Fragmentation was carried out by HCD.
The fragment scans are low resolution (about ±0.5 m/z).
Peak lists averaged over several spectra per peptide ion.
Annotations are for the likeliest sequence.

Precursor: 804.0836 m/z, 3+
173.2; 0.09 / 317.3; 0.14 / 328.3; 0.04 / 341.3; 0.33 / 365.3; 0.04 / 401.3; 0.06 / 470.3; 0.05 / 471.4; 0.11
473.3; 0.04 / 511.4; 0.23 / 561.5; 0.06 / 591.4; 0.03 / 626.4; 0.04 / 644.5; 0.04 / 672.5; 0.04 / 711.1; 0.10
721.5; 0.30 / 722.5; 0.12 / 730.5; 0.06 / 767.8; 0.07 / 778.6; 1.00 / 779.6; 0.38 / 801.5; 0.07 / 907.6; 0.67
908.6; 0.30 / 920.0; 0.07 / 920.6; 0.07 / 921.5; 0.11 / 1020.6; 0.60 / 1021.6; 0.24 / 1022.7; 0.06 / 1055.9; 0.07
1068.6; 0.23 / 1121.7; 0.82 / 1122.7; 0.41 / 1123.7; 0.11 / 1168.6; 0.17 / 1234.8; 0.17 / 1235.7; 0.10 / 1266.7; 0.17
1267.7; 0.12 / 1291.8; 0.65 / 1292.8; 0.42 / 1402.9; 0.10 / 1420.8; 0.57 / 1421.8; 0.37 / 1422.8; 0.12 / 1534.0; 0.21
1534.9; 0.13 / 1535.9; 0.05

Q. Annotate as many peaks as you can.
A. 778.6 -> y_8, 1121.7 -> y_11, 907.6 -> y_9, 1291.8 -> y_13, 1020.6 -> y_10, 1420.8 -> y_14, 1292.8 -> y_13 13C, 1122.7 -> y_11 13C, 779.6 -> y_8 13C, 1421.8 -> y_14 13C, 721.5 -> y_7, 908.6 -> y_9 13C, 1021.6 -> y_10 13C, 511.4 -> y_5, 1534.0 -> y_15, 1234.8 -> y_12, 317.3 -> y_3, 1534.9 -> y_15 13C, 722.5 -> y_7 13C, 471.4 -> b_5, 711.1 -> y_14++, 1235.7 -> y_12 13C, 1402.9 -> y_14-H2O, 767.8 -> y_15++, 1055.9 -> y_21++, 920.0 -> y_18++, 730.5 -> b_8, 561.5 -> y_11++, 626.4 -> b_7-NH3

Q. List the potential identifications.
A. NDAAVTASFIEGLTLEGPLGHAAR - 99%

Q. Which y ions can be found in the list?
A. y3, y5, y7, y8, y9, y10, y11, y12, y13, y14, y15, y18 and y21.